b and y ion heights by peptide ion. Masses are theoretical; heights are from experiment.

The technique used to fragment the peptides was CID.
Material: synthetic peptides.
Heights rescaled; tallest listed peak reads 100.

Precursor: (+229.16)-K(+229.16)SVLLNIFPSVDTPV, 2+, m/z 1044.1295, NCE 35
<pre>
m/z = 937.064 | ab = 100 | assignment = b13²⁺
m/z = 1373.892 | ab = 100 | assignment = b8
m/z = 886.613 | ab = 70 | assignment = b4
m/z = 687.450 | ab = 49 | assignment = b8²⁺
m/z = 1226.824 | ab = 48 | assignment = b7
m/z = 613.915 | ab = 33 | assignment = b7²⁺
m/z = 714.367 | ab = 20 | assignment = y7
m/z = 1113.740 | ab = 18 | assignment = b6
m/z = 861.435 | ab = 16 | assignment = y8
m/z = 999.697 | ab = 16 | assignment = b5
m/z = 779.492 | ab = 9 | assignment = b10²⁺
m/z = 829.026 | ab = 7 | assignment = b11²⁺
m/z = 773.529 | ab = 6 | assignment = b3
m/z = 1873.120 | ab = 5 | assignment = b13
m/z = 587.428 | ab = 3 | assignment = b1
m/z = 735.976 | ab = 3 | assignment = b9²⁺
m/z = 985.590 | ab = 3 | assignment = b14²⁺
m/z = 1657.045 | ab = 3 | assignment = b11
m/z = 1772.072 | ab = 3 | assignment = b12
m/z = 674.460 | ab = 2 | assignment = b2
m/z = 1557.977 | ab = 2 | assignment = b10
m/z = 1088.562 | ab = 1 | assignment = y10
</pre>

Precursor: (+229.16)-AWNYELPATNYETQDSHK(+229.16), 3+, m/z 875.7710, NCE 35
<pre>
m/z = 1006.520 | ab = 100 | assignment = b6
m/z = 810.397 | ab = 48 | assignment = y12²⁺
m/z = 893.435 | ab = 46 | assignment = b5
m/z = 600.367 | ab = 29 | assignment = y3
m/z = 944.500 | ab = 25 | assignment = y6
m/z = 715.394 | ab = 23 | assignment = y4
m/z = 376.276 | ab = 21 | assignment = y1
m/z = 601.330 | ab = 19 | assignment = b3
m/z = 513.335 | ab = 16 | assignment = y2
m/z = 1073.542 | ab = 16 | assignment = y7
m/z = 843.452 | ab = 12 | assignment = y5
m/z = 764.393 | ab = 11 | assignment = b4
m/z = 1174.609 | ab = 11 | assignment = b8
m/z = 726.352 | ab = 10 | assignment = y10²⁺
m/z = 1236.606 | ab = 10 | assignment = y8
m/z = 301.207 | ab = 8 | assignment = b1
m/z = 472.754 | ab = 8 | assignment = y6²⁺
m/z = 618.807 | ab = 8 | assignment = y8²⁺
m/z = 1125.519 | ab = 7 | assignment = b17²⁺
m/z = 1275.657 | ab = 6 | assignment = b9
m/z = 1350.649 | ab = 6 | assignment = y9
m/z = 1389.700 | ab = 5 | assignment = b10
m/z = 1619.786 | ab = 5 | assignment = y12
m/z = 487.287 | ab = 4 | assignment = b2
m/z = 1163.053 | ab = 4 | assignment = y17²⁺
m/z = 1681.806 | ab = 4 | assignment = b12
m/z = 537.275 | ab = 3 | assignment = y7²⁺
m/z = 675.828 | ab = 3 | assignment = y9²⁺
m/z = 1070.013 | ab = 3 | assignment = y16²⁺
m/z = 1552.763 | ab = 3 | assignment = b11
m/z = 358.200 | ab = 2 | assignment = y4²⁺
m/z = 761.870 | ab = 2 | assignment = y11²⁺
m/z = 1103.572 | ab = 2 | assignment = b7
m/z = 1451.696 | ab = 2 | assignment = y10
m/z = 1522.734 | ab = 2 | assignment = y11
m/z = 257.171 | ab = 1 | assignment = y2²⁺
m/z = 422.230 | ab = 1 | assignment = y5²⁺
m/z = 931.460 | ab = 1 | assignment = y14²⁺
</pre>

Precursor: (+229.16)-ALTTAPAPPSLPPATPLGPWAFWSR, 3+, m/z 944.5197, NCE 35
<pre>
m/z = 791.912 | ab = 100 | assignment = y14²⁺
m/z = 1249.735 | ab = 38 | assignment = b11
m/z = 855.514 | ab = 33 | assignment = b7
m/z = 989.023 | ab = 30 | assignment = y18²⁺
m/z = 616.387 | ab = 16 | assignment = b4
m/z = 1216.626 | ab = 11 | assignment = y10
m/z = 1582.817 | ab = 11 | assignment = y14
m/z = 687.424 | ab = 7 | assignment = b5
m/z = 848.454 | ab = 6 | assignment = y15²⁺
m/z = 608.817 | ab = 4 | assignment = y10²⁺
m/z = 659.341 | ab = 4 | assignment = y11²⁺
m/z = 1073.068 | ab = 4 | assignment = y20²⁺
m/z = 784.477 | ab = 3 | assignment = b6
m/z = 1006.489 | ab = 3 | assignment = y8
m/z = 503.748 | ab = 2 | assignment = y8²⁺
m/z = 1136.651 | ab = 2 | assignment = b10
m/z = 1317.674 | ab = 2 | assignment = y11
m/z = 1485.764 | ab = 1 | assignment = y13
m/z = 1615.926 | ab = 1 | assignment = b15
</pre>

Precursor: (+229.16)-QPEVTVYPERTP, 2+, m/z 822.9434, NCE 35
<pre>
m/z = 1287.658 | ab = 100 | assignment = y11
m/z = 765.412 | ab = 55 | assignment = b11²⁺
m/z = 358.229 | ab = 49 | assignment = b1
m/z = 714.888 | ab = 43 | assignment = b10²⁺
m/z = 1046.572 | ab = 35 | assignment = b7
m/z = 784.440 | ab = 22 | assignment = b5
m/z = 599.315 | ab = 19 | assignment = y5
m/z = 762.378 | ab = 19 | assignment = y6
m/z = 883.509 | ab = 17 | assignment = b6
m/z = 1061.563 | ab = 16 | assignment = y9
m/z = 962.494 | ab = 15 | assignment = y8
m/z = 683.393 | ab = 14 | assignment = b4
m/z = 584.324 | ab = 13 | assignment = b3
m/z = 1272.667 | ab = 8 | assignment = b9
m/z = 373.219 | ab = 7 | assignment = y3
m/z = 861.446 | ab = 6 | assignment = y7
m/z = 1190.605 | ab = 6 | assignment = y10
m/z = 431.227 | ab = 1 | assignment = y7²⁺
m/z = 455.282 | ab = 1 | assignment = b2
m/z = 531.285 | ab = 1 | assignment = y9²⁺
m/z = 1143.625 | ab = 1 | assignment = b8
</pre>

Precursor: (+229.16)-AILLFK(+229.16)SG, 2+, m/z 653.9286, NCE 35
<pre>
m/z = 527.375 | ab = 100 | assignment = b3
m/z = 414.291 | ab = 89 | assignment = b2
m/z = 780.482 | ab = 79 | assignment = y5
m/z = 301.207 | ab = 66 | assignment = b1
m/z = 640.460 | ab = 36 | assignment = b4
m/z = 893.566 | ab = 33 | assignment = y6
m/z = 1006.650 | ab = 14 | assignment = y7
m/z = 503.829 | ab = 7 | assignment = y7²⁺
m/z = 572.897 | ab = 4 | assignment = b6²⁺
m/z = 520.329 | ab = 3 | assignment = y3
m/z = 390.744 | ab = 1 | assignment = y5²⁺
m/z = 667.398 | ab = 1 | assignment = y4
</pre>

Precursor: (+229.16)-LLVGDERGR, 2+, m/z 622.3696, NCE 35
<pre>
m/z = 727.455 | ab = 100 | assignment = b5
m/z = 517.284 | ab = 53 | assignment = y4
m/z = 535.314 | ab = 41 | assignment = b8²⁺
m/z = 856.498 | ab = 23 | assignment = b6
m/z = 555.407 | ab = 18 | assignment = b3
m/z = 456.338 | ab = 16 | assignment = b2
m/z = 343.254 | ab = 14 | assignment = b1
m/z = 388.242 | ab = 14 | assignment = y3
m/z = 232.140 | ab = 9 | assignment = y2
m/z = 1069.620 | ab = 9 | assignment = b8
m/z = 788.401 | ab = 8 | assignment = y7
m/z = 612.428 | ab = 5 | assignment = b4
m/z = 689.333 | ab = 5 | assignment = y6
m/z = 901.485 | ab = 5 | assignment = y8
m/z = 451.246 | ab = 4 | assignment = y8²⁺
m/z = 506.803 | ab = 4 | assignment = b7²⁺
m/z = 632.311 | ab = 4 | assignment = y5
m/z = 345.170 | ab = 3 | assignment = y6²⁺
m/z = 1012.599 | ab = 3 | assignment = b7
</pre>